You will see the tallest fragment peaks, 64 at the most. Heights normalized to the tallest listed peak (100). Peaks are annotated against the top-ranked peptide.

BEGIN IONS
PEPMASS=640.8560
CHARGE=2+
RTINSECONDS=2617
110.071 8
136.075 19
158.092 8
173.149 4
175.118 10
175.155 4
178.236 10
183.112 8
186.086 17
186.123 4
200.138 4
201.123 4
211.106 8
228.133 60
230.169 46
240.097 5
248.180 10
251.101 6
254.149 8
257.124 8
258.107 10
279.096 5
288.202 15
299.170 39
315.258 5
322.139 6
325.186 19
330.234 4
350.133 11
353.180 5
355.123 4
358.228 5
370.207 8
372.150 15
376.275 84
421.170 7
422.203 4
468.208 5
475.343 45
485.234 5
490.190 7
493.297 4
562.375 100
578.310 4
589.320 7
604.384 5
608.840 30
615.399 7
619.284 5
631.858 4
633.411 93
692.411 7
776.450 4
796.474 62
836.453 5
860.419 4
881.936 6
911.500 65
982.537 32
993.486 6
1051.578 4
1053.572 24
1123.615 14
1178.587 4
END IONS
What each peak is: y1 (376.275), y2 (475.343), y3 (562.375), y4 (633.411), y5 (796.474), y6 (911.500), y7 (982.537), y8 (1053.572), b2 (228.133), b3 (299.170), b4 (370.207), b5 (485.234), y4-H2O (615.399), b2-NH3 (211.106), b4-NH3 (353.180), b5-NH3 (468.208), a2 (200.138), int NA-CO (158.092), int NA (186.086), int DY-CO (251.101), int NAA (257.124), int AAD (258.107), int DY (279.096), int YAS (322.139), int ADY (350.133), int NAAD (372.150), int AADY (421.170), Imm-Y (136.075), tag ion (230.169)
Rank 1: INAADYASVK(+229.16) (firm, 99%)
Modified residues: a TMT 6/10/11-plex tag on K10 | Formula: C54[13C]4H94N13[15N]O18 | Monoisotopic mass: 1279.6975 Da | Error: -0.0 ppm | Intensity explained: 76% | Cleavages seen: 8 of 9 | Source protein: Putative protein-lysine deacylase ABHD14B (ABHD14B, A0ABI8A1N4) | Position in protein: 142-151

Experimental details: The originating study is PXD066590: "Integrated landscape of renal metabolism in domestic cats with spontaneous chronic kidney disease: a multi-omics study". The biological material was derived from Felis catus. The sample: material: kidney cortex. Cleavage enzyme: trypsin. What were the spectra measured on? Orbitrap Fusion Lumos.